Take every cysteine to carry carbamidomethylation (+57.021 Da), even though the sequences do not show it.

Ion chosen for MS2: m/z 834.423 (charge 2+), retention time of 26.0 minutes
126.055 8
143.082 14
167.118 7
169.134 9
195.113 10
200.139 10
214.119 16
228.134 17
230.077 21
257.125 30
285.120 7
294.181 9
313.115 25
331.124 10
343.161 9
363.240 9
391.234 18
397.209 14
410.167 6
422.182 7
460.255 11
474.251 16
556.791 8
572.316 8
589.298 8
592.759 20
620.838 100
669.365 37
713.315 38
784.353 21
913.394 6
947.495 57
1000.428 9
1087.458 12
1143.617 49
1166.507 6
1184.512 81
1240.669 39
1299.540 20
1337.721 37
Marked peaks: internal PP-CO (167.118) | internal PP (195.113) | b(2) (230.077) | internal PPV (294.181) | b(3)-H2O (313.115) | b(3) (331.124) | internal PPPV (391.234) | y(3) (397.209) | b(4)-H2O (410.167) | y(8)++ (474.251) | y(10)++ (572.316) | y(11)++ (620.838) | y(12)++ (669.365) | y(8) (947.495) | y(10) (1143.617) | y(11) (1240.669) | y(12) (1337.721)
Leading candidate: [+43.0058]-DATPPPVPAERPSYK
Assignment confidence: strong, 90%
Chemical formula: C74H114N20O24
Calculated monoisotopic mass: 1666.8315 Da
Intensity explained: 55%
Species: Homo sapiens
Order not fixed by the main ion series: D1-A2, P6-V7, P8-P12, S13-K15

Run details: The sample derives from Homo sapiens. Recorded for this sample: clinical group: histologically normal; time: adult; material: monocytes; extract: basic reversed-phase peptide fractionation; method: basic reversed-phase fractionation, LTQ Orbitrap Elite; fraction: 26. Cleaved with trypsin. Fragmentation | HCD.